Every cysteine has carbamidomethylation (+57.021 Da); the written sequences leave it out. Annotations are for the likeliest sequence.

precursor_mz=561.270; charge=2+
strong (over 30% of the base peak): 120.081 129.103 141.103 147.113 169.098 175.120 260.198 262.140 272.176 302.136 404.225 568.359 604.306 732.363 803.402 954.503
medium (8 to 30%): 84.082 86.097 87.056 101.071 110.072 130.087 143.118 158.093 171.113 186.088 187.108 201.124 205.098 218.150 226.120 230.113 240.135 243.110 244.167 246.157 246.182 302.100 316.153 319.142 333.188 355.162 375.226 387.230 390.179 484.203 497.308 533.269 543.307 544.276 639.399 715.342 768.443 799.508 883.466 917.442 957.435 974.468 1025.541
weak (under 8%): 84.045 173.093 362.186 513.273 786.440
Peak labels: 175.120 -> y1 +R | 333.188 -> y3 +GT | 404.225 -> y4 +A | 533.269 -> y5 +E | 604.306 -> y6 +A | 732.363 -> y7 +Q | 803.402 -> y8 +A | 917.442 -> y9 +N | 974.468 -> y10 +G | 205.098 -> b2 +FG | 319.142 -> b3 +N | 390.179 -> b4 +A | 158.093 -> y1-NH3 | 715.342 -> y7-NH3 | 957.435 -> y10-NH3 | 362.186 -> a4 | 230.113 -> int. AGT | 243.110 -> int. GNA | 84.045 -> imm E-H2O | 87.056 -> imm N | 101.071 -> imm Q | 120.081 -> imm F
Call: FGNAQAEAGTR (confident, 99%)
Chemical formula: C46H72N16O17; Intensity explained: 37%; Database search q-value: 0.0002; Source protein: Dibenzothiophene monooxygenase (soxC3, A0ABY3ZHL3); Location: 143-153; Protein's organism: Streptomyces rimosus; Neutral mass: 1120.525 Da; Residues whose order the peaks leave open: G9-T10

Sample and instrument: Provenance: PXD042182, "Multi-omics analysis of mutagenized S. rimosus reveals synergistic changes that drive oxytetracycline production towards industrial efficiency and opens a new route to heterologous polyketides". organism=Streptomyces rimosus subsp. rimosus. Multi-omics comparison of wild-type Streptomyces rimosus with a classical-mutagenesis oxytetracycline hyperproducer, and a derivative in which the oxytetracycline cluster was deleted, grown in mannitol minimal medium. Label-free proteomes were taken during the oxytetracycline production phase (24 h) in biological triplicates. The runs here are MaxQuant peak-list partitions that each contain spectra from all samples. Experimental condition: material: cells. Digestion protease: trypsin. The spectra were recorded on Q Exactive HF. Processing: isotope clusters collapsed and converted to charge 1; other peaks left as measured.